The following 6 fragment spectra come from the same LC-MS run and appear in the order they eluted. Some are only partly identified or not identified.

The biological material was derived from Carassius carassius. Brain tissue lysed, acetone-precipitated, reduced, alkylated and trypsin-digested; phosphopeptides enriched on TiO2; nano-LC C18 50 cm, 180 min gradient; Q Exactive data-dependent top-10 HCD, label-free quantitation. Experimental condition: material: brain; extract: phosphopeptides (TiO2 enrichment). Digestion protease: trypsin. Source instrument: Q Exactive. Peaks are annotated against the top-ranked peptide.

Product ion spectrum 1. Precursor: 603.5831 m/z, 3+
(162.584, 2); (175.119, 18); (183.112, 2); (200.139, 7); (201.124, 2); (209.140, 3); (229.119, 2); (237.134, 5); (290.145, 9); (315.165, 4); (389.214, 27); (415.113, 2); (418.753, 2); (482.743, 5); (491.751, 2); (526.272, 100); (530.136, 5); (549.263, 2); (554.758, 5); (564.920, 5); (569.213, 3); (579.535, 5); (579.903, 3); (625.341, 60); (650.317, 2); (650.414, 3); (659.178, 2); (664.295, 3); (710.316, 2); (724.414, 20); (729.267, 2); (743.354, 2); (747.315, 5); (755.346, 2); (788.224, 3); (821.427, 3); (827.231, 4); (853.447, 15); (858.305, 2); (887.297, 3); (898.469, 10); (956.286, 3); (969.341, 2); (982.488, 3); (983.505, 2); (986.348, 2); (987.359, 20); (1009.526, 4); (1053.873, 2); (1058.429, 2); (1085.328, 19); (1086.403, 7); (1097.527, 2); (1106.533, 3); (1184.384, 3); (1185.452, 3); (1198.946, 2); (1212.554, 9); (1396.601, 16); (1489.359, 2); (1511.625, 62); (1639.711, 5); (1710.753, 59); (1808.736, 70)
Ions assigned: y1 at 175.12, b2-NH3 at 183.11, b2 at 200.14, internal EV-CO at 201.12, internal VH-CO at 209.14, internal EV at 229.12, internal VH at 237.13, y2 at 290.15, b3 at 315.17, y3 at 389.21, y8-H2O^2 at 482.74, y8^2 at 491.75, y4 at 526.27, y9^2 at 549.26, y14^3 at 579.90, y5 at 625.34, y11^2 at 664.30, y6 at 724.41, b7-H3PO4 at 729.27, y7 at 853.45, b8-H3PO4 at 858.31, b8 at 956.29, y8 at 982.49, b9-H3PO4 at 987.36, b9 at 1085.33, y9 at 1097.53, y10 at 1212.55, y12-H3PO4 at 1396.60, y13-H3PO4 at 1511.63, y14-H3PO4 at 1639.71, prec at 1808.74
Putative peptide: AKDS(ph)DDDEEVVHVDR, 0.99
Calculated mass: 1807.7262 Da; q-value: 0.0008; Protein match: Syntaxin-1B (LOC113119657, A0A6P6RH79); Precursor neutral mass: 1807.727 Da; Residues the ladder does not order: none

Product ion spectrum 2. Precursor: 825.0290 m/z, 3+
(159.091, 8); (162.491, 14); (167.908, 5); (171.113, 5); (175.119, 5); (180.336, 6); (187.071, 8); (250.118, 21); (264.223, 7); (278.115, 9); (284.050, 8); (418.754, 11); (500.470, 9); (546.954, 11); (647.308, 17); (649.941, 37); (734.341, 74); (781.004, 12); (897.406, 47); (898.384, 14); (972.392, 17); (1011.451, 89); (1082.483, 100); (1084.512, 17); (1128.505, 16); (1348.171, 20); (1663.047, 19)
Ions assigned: Imm-W at 159.09, y1 at 175.12, a2 at 250.12, b2 at 278.12, y5 at 647.31, y6 at 734.34, y7 at 897.41, y8 at 1011.45, y9 at 1082.48
Putative peptide: NYN(deam)KQANEQNWANYSTEQNR, 0.25; alternatively NYNKQAN(deam)EQNWANYSTEQNR, 0.25; alternatively NYNKQANEQN(deam)WANYSTEQNR, 0.20; alternatively NYNKQANEQ(deam)NWANYSTEQNR, 0.10
Precursor neutral mass: 2472.065 Da

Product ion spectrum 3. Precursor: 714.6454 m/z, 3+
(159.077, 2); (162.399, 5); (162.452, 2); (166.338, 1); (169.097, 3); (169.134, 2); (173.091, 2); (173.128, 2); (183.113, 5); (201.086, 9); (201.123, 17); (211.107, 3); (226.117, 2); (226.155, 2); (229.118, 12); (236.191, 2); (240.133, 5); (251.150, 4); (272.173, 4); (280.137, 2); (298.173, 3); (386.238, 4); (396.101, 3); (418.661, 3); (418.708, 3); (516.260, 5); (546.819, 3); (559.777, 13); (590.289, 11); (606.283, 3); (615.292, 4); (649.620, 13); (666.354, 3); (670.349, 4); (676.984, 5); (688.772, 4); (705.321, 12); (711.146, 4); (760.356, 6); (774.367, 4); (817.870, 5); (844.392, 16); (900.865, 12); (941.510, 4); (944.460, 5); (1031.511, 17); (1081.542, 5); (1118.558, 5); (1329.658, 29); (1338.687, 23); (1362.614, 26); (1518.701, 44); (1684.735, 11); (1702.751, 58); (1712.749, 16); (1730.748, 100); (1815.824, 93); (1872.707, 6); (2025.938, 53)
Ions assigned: internal AS at 159.08, internal EA-CO at 173.09, internal EA at 201.09, a2 at 201.12, b2-H2O at 211.11, b2 at 229.12, y9^2 at 516.26, y10^2 at 559.78, y5 at 590.29, y11-H2O^2 at 615.29, y6 at 705.32, y16^2 at 900.87, y9 at 1031.51, y12 at 1362.61, y14 at 1518.70, y16-H3PO4 at 1702.75, y17-H3PO4 at 1815.82
Putative peptide: EVIS(ph)N(deam)GVDESPTKDEASQR, 0.80
Precursor neutral mass: 2140.914 Da

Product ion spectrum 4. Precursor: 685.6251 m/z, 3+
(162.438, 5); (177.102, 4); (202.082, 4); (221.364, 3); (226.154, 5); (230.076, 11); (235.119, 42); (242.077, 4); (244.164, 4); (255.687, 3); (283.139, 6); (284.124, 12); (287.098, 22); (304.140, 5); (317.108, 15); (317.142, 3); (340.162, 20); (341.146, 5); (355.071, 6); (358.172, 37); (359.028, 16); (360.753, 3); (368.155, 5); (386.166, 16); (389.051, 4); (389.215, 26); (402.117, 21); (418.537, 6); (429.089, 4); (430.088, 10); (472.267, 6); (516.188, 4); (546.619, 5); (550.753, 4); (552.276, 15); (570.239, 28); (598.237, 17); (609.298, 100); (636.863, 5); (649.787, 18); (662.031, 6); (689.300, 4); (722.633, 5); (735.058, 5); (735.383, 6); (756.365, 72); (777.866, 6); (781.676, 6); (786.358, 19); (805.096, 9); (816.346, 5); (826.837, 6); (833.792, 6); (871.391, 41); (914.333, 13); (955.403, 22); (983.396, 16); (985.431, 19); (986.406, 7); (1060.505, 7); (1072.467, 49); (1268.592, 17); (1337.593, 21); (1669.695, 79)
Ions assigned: a3 at 202.08, b3 at 230.08, internal PH at 235.12, b4 at 287.10, internal SND at 317.11, a5 at 358.17, b5-H2O at 368.16, b5 at 386.17, y4 at 389.22, internal PHS(ph) at 402.12, y5 at 552.28, internal PHS(ph)PV at 598.24, y6 at 609.30, b8-H3PO4 at 689.30, y7 at 756.37, b9-H3PO4 at 786.36, y15-NH3^2 at 826.84, y8 at 871.39, a10 at 955.40, b10 at 983.40, y9 at 985.43, y10 at 1072.47, y12 at 1268.59, y15 at 1669.70
Putative peptide: GGDGVPHS(ph)PVSNDFGYGGQK, 0.99
Calculated mass: 2053.8531 Da; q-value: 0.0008; Protein match: Far upstream element-binding protein 1-like (LOC113046008, A0A6P6JSE1); Precursor neutral mass: 2053.853 Da; Residues the ladder does not order: G1-D3, P6-S8, P9-V10, G17-K20

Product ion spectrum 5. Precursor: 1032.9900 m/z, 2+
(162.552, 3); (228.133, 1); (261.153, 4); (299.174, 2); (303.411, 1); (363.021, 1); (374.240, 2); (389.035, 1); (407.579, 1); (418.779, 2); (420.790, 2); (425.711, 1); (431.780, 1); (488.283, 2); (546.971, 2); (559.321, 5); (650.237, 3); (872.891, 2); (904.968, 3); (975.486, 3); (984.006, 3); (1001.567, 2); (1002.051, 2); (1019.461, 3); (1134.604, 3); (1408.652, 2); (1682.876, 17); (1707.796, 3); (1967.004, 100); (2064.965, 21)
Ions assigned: y2 at 261.15, y3 at 374.24, y4 at 488.28, y5 at 559.32, y18-H3PO4^2 at 904.97, prec-H3PO4^2 at 984.01, b12-H3PO4 at 1019.46, y10 at 1134.60, y16 at 1682.88, prec at 2064.97
Putative peptide: SAGS(ph)PTGGHVADIYLANLNK, 0.80; alternatively S(ph)AGSPTGGHVADIYLANLNK, 0.05
Protein match: SLIT-ROBO Rho GTPase-activating protein 2 (LOC113111230, A0A6P6QE81); Precursor neutral mass: 2063.965 Da

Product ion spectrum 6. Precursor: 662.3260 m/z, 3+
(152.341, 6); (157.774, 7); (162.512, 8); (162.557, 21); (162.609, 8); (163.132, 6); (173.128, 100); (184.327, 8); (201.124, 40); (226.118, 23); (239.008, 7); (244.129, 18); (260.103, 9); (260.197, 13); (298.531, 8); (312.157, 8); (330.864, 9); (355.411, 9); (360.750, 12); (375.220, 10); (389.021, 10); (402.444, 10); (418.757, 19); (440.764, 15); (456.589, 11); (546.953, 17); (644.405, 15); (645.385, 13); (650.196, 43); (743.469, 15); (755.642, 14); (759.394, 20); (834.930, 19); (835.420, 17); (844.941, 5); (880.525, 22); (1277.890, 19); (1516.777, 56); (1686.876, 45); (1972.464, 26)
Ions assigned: a2 at 173.13, b2 at 201.12, y2 at 260.20, y3 at 375.22, y8^2 at 440.76, y6 at 644.41, y7 at 743.47, y8 at 880.53, y16-H3PO4 at 1686.88
Putative peptide: SLSTS(ph)GESLYHVLGVDKL, 0.30; alternatively SLSTSGES(ph)LYHVLGVDKL, 0.20; alternatively SLST(ph)SGESLYHVLGVDKL, 0.20; alternatively SLS(ph)TSGESLYHVLGVDKL, 0.15
Precursor neutral mass: 1983.956 Da